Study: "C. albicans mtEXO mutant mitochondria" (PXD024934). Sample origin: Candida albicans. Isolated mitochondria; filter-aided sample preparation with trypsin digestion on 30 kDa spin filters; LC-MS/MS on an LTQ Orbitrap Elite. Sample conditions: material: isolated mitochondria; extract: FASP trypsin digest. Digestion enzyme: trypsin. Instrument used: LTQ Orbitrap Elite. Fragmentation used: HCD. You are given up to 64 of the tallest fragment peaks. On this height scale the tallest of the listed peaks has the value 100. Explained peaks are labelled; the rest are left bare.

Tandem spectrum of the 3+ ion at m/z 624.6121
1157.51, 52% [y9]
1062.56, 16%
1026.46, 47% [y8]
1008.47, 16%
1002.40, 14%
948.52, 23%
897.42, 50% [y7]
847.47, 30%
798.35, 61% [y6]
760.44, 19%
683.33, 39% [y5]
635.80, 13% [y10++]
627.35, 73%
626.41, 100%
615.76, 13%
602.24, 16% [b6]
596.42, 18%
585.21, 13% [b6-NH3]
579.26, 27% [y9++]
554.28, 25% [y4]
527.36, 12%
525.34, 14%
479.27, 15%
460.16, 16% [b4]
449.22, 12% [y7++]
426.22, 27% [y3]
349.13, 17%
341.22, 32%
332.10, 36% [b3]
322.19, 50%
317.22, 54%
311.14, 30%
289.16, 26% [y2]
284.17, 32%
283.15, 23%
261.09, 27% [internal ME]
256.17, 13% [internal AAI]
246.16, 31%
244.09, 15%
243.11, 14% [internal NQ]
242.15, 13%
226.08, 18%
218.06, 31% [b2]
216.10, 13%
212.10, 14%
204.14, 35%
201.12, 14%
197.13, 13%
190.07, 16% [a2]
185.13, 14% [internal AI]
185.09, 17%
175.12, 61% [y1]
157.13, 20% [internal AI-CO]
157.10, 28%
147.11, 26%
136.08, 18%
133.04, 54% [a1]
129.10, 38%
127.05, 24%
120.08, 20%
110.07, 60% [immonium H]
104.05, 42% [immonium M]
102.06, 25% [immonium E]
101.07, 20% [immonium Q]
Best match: C[Carbamidomethyl]GNQAAIMEVDEQHNR (0.99)
PTMs: carbamidomethylation on C1
Monoisotopic mass: 1870.8050 Da
Matched intensity: 48%
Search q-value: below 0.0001
Organism: Candida albicans
Neutral mass: 1870.814 Da